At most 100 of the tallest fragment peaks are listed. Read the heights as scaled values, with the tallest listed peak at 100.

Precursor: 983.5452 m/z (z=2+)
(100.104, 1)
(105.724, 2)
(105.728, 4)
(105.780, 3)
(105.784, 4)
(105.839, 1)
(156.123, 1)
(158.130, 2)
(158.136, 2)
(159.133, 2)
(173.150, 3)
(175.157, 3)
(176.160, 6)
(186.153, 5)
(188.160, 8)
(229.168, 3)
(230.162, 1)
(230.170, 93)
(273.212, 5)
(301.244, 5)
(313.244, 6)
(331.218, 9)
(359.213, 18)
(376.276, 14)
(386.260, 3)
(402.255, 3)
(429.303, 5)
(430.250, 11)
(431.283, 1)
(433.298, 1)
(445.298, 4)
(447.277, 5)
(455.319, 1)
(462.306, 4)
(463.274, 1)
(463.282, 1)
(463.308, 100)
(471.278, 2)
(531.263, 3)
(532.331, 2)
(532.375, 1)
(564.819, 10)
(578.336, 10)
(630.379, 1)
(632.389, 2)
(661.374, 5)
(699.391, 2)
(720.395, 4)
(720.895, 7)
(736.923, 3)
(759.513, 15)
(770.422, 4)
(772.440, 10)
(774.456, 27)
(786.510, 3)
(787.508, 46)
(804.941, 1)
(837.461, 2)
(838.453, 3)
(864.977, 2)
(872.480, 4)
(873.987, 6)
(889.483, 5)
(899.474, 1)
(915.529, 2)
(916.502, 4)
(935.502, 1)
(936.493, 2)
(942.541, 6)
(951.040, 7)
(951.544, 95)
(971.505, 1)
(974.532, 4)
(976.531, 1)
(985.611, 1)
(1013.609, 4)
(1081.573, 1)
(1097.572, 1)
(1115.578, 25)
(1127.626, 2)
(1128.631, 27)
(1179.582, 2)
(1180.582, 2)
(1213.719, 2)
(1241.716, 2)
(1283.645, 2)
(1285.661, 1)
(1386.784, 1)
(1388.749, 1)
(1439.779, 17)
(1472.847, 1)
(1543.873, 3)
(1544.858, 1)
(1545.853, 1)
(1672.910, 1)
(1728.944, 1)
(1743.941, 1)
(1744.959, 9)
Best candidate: (tmt)-EAK(tmt)PEDLM(ox)DSK(tmt) - 0.75; (tmt)-EAK(tmt)PDELM(ox)DSK(tmt) - 0.20
More than one peptide fits the precursor and some of the fragments.
Neutral mass: 1965.076 Da
Labelled peaks for the leading candidate: {"230.170": "cleaved tag", "331.218": "a1", "359.213": "b1", "376.276": "y1", "402.255": "a2", "430.250": "b2", "445.298": "y2-H2O", "463.308": "y2", "564.819": "b6^2+", "578.336": "y3", "661.374": "y4-CH4SO", "699.391": "int(K(tmt)PED)", "759.513": "a3", "774.456": "y5-CH4SO", "787.508": "b3", "838.453": "y5", "889.483": "y6-CH4SO", "951.544": "parent-CH4SO^2+", "974.532": "parent-H2O^2+", "985.611": "a5", "1013.609": "b5", "1115.578": "y8-CH4SO", "1128.631": "b6", "1179.582": "y8", "1180.582": "y8 M+1", "1213.719": "a7", "1241.716": "b7", "1388.749": "b8", "1439.779": "b9-CH4SO", "1543.873": "y10-CH4SO"}

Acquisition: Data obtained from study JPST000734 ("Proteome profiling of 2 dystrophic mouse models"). The sample was obtained from Mus musculus. Sample details: strain: C57BL/6 background; material: tibialis anterior muscle; health: mixed: healthy and Duchenne muscular dystrophy models; multiplexed genotypes: wild type, mdx, mdx52 (3 mice each); fraction: IEF fraction 36. The proteins underwent trypsin digestion. Mass spectrometer Q Exactive, fragmentation HCD.